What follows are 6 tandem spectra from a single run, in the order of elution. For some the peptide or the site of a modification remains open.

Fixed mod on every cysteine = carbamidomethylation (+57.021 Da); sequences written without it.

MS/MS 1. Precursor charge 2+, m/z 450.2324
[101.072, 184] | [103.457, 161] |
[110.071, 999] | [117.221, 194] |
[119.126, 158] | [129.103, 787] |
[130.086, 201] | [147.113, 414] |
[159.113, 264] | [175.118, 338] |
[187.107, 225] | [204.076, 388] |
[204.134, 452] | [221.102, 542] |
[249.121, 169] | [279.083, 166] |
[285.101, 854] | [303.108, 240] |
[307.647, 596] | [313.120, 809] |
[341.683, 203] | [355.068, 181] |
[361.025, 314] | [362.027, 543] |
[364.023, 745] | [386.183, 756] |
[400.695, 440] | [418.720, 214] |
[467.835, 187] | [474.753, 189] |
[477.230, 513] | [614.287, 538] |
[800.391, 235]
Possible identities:
1. VSVHGSEGK (95%)
Measured neutral mass: 898.450 Da
Ion assignments: y1 at 147.113, y2 at 204.134, y5 at 477.230, y6 at 614.287, y6(2+) at 307.647, y8 at 800.391, y8(2+) at 400.695, b2 at 187.107, y1-18 at 129.103, y1-17 at 130.086, a2 at 159.113, imm(H) at 110.071

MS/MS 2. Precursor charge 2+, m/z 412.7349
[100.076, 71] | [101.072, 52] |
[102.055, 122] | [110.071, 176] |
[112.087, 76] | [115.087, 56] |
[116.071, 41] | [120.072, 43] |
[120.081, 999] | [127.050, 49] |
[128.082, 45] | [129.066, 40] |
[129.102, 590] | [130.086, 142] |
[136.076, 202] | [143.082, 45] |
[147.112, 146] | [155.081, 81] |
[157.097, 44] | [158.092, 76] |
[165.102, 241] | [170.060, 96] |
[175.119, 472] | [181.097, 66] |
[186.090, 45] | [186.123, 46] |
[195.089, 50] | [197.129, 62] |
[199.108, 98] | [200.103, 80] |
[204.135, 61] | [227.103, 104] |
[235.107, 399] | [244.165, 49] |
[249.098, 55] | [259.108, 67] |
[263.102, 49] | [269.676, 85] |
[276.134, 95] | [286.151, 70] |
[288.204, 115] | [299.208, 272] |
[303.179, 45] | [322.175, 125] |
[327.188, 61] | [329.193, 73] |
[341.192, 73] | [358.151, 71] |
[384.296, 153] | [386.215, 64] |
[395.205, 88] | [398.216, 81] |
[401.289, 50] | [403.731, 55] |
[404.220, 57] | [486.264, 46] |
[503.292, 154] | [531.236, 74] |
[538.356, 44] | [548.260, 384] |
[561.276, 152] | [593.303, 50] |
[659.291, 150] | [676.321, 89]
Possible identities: not identified
Measured neutral mass: 823.455 Da

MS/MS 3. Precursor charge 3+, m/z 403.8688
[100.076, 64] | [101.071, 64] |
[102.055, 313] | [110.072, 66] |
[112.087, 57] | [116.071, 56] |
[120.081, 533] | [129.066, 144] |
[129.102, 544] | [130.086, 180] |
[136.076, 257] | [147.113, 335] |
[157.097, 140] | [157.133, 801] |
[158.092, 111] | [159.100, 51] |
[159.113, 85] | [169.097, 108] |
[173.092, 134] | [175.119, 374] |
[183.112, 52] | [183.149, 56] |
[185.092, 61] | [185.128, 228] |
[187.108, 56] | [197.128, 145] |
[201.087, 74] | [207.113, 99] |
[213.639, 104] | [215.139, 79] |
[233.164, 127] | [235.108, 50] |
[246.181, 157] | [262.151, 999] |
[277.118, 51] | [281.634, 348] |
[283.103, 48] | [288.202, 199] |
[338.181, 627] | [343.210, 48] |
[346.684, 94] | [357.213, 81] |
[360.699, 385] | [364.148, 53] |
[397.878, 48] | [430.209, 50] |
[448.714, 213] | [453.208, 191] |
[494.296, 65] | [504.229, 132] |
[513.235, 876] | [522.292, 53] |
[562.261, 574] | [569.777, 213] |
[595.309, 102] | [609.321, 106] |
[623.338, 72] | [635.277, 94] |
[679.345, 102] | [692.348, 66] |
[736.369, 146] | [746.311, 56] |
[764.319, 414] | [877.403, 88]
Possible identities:
1. ALEAYREDSR (70%)
Measured neutral mass: 1208.585 Da
Ion assignments: y1 at 175.119, y2 at 262.151, y7(2+) at 448.714, y8(2+) at 513.235, y9(2+) at 569.777, b2 at 185.128, y1-17 at 158.092, y8-18(2+) at 504.229, a2 at 157.133, internal EAY at 364.148, imm(E) at 102.055, imm(R-17) at 112.087, imm(Y) at 136.076

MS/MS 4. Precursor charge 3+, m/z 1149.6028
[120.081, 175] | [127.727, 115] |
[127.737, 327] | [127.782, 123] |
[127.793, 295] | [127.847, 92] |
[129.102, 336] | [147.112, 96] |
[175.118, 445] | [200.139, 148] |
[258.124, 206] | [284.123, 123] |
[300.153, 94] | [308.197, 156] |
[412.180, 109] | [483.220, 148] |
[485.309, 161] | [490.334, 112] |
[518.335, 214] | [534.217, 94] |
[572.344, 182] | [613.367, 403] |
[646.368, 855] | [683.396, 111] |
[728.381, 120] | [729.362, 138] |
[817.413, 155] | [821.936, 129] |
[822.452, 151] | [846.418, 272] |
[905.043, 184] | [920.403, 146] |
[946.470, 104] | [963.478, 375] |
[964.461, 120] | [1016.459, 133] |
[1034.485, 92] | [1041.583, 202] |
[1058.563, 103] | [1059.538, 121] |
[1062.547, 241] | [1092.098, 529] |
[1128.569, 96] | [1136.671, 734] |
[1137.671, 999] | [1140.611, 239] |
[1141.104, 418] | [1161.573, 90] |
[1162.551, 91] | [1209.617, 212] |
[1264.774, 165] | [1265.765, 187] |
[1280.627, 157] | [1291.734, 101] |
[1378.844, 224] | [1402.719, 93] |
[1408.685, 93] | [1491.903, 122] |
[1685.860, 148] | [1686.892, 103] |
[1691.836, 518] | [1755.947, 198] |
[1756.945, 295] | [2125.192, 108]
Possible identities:
1. AKPFPDPYLTGLTALGLPADQAFVFEDSPAGIK (90%)
Measured neutral mass: 3445.787 Da
Ion assignments: y1 at 147.112, y5 at 485.309, y6 at 572.344, y9 at 963.478, y10 at 1062.547, y11 at 1209.617, y12 at 1280.627, y13 at 1408.685, y16 at 1691.836, y16(2+) at 846.418, b2 at 200.139, b16(2+) at 821.936, b17 at 1755.947, y1-18 at 129.102, y9-17 at 946.470, b14-17(2+) at 728.381, internal PAD at 284.123, internal PADQ at 412.180, internal PADQA at 483.220, imm(F) at 120.081, b17 M+1 at 1756.945

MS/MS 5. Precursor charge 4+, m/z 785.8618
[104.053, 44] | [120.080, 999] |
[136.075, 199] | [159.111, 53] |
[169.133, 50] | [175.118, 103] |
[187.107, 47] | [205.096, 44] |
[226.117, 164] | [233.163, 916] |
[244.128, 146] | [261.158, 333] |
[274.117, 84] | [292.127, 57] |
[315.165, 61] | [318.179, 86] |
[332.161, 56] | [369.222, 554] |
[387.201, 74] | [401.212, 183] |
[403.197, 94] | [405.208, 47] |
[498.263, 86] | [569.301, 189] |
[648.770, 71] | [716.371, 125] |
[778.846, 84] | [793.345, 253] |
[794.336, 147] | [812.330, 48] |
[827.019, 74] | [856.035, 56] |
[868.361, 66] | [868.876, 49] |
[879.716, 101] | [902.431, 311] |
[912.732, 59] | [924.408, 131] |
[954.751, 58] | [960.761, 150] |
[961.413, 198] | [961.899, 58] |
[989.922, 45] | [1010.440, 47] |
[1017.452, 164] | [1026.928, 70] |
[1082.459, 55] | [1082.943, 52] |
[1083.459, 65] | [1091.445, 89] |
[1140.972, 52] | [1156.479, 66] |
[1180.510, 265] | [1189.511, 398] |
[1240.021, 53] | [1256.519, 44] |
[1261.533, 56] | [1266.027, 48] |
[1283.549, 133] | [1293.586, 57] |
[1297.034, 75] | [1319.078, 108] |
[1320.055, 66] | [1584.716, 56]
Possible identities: no confident match
Measured neutral mass: 3139.418 Da

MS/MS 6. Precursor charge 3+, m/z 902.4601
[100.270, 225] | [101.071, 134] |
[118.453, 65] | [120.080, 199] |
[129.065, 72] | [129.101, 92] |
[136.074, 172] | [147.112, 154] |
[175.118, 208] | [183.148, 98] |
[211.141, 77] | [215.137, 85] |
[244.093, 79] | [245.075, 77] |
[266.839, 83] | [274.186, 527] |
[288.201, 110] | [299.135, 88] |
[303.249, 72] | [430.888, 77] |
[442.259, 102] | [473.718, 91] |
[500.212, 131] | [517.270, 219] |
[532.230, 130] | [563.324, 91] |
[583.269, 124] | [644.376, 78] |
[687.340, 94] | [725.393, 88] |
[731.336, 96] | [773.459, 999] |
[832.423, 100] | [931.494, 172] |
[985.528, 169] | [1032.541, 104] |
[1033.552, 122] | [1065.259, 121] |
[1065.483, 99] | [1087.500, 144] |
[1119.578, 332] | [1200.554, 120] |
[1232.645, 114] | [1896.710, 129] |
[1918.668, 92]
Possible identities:
1. STQTNPTSMPDSLLLSMQPIFQIR (90%)
Measured neutral mass: 2704.358 Da
Ion assignments: y1 at 175.118, y2 at 288.201, y4 at 563.324, y6 at 773.459, y8 at 1032.541, y9 at 1119.578, b5 at 532.230, b3-18 at 299.135, imm(Q) at 101.071, imm(F) at 120.080, y8 M+1 at 1033.552

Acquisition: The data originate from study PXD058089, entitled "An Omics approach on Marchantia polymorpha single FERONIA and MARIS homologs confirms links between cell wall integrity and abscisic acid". This one is from Marchantia polymorpha. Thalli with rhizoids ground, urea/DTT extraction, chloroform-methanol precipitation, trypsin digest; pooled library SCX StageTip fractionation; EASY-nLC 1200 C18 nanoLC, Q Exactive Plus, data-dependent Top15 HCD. The sample: run type: fraction series; material: thallus with rhizoids; pooled conditions: Tak-1, Tak-2, Mpfer-1, Mpmri-1; extract: strong cation exchange fractionation; fraction: SCX fraction 8. Digestion was done with trypsin. Tandem mass spectra were obtained on Q Exactive Plus by means of HCD fragmentation.